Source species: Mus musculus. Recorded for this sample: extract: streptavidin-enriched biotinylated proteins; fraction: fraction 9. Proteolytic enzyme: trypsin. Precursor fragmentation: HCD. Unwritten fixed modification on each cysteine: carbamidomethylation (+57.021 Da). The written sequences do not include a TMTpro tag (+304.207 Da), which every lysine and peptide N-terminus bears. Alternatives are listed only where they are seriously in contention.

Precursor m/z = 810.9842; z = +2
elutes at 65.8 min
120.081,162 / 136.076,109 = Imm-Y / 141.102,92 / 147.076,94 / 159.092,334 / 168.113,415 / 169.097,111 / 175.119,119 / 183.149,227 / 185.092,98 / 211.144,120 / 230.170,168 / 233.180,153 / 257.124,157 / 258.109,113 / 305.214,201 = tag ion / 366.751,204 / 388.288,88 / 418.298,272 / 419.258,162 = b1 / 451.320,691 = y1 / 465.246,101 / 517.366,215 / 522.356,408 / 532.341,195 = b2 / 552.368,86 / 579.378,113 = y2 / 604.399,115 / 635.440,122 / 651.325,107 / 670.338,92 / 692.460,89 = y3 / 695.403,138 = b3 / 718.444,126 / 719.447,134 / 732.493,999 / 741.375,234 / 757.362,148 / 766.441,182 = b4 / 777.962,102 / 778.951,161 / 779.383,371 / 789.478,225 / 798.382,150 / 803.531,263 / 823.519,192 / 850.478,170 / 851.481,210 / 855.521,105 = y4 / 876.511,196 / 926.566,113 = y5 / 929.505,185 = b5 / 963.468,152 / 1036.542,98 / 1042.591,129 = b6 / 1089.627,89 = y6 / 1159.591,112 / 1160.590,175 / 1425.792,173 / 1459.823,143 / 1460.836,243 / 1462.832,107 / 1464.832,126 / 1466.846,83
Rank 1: NLYAYIQK (high)
Mods: only the fixed ones
Chemical formula: C64[13C]14H123N13[15N]4O19
Monoisotopic mass: 1619.9532 Da
Precursor error: +0.4 ppm
Cleavages seen: 7 of 7
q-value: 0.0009
Measured neutral mass: 1619.954 Da
Residues whose order the peaks leave open: none